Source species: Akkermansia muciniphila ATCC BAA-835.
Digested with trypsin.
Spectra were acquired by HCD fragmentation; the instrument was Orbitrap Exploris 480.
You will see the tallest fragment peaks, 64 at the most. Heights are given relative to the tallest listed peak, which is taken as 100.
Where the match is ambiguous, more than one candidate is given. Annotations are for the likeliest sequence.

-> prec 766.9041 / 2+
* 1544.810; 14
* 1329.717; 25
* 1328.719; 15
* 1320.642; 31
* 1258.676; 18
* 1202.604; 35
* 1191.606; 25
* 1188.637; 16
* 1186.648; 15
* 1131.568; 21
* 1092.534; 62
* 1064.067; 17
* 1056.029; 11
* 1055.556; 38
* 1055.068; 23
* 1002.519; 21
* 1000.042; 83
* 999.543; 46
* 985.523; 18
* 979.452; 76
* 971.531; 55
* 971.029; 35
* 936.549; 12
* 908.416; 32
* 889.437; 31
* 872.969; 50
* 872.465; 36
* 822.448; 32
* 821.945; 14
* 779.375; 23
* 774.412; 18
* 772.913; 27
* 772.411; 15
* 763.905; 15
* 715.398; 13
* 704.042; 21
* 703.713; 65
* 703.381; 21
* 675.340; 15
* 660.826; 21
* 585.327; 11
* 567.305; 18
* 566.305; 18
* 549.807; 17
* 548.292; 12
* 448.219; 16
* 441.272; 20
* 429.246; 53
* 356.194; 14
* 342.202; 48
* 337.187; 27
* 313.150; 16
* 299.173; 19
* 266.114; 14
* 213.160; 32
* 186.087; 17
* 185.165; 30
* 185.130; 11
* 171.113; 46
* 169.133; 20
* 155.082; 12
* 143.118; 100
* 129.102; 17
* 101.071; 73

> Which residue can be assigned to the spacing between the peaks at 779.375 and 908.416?
With a residue mass of 129.043, glutamate (E) matches the gap of 129.041.

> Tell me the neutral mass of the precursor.
With 1.00728 as the proton mass, (m/z − 1.00728) × 2 = 1531.794 Da.

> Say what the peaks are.
y6 779.375; y7 908.416; y8 979.452; y9 1092.534; y10 1191.606; y11 1320.642; y11²⁺ 660.826; b2 213.160; b3 342.202; b4 441.272; a2 185.165

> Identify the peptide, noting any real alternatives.
LVEVLAETEDKMR (prob. 0.99)
Apparently also in the isolation window: LAVMRDGNKIAELDVNAVESR, charge 3, m/z 767.40; its peaks: b2 185.130; y6 675.340; y7 774.412; y8 889.437; b9 985.523; y9 1002.519; y10 1131.568; y11 1202.604